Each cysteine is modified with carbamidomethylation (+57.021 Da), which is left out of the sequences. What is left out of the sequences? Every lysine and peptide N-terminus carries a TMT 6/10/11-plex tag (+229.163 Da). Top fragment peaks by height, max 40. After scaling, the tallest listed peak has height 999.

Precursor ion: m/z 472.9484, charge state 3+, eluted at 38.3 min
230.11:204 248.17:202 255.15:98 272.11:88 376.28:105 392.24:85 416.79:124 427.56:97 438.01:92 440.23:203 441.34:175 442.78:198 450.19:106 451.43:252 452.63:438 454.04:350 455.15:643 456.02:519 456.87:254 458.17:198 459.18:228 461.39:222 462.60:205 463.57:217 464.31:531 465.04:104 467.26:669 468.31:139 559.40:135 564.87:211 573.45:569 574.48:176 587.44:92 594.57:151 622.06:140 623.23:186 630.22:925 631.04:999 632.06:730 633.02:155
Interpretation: SAAQNSKPR, probable, 95%
Mods: only the fixed ones
Elemental formula: C54[13C]8H107N17[15N]2O18
Calculated monoisotopic mass: 1415.8251 Da
Mass error: -1.2 ppm
Protein: Potassium channel subfamily K member 2 (KCNK2, O95069)
Annotation: y2-17 255.15, y2 272.11, b3 459.18, precursor-18(3+) 467.26, b7(2+) 573.45, b4 587.44, b8(2+) 622.06

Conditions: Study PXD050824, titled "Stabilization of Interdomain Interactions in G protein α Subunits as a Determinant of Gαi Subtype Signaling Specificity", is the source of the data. The sample analysed here came from Homo sapiens. Proteolysis: trypsin. Fragmentation by CID; spectra measured on Orbitrap Fusion. The fragment scans are low resolution (about ±0.5 m/z).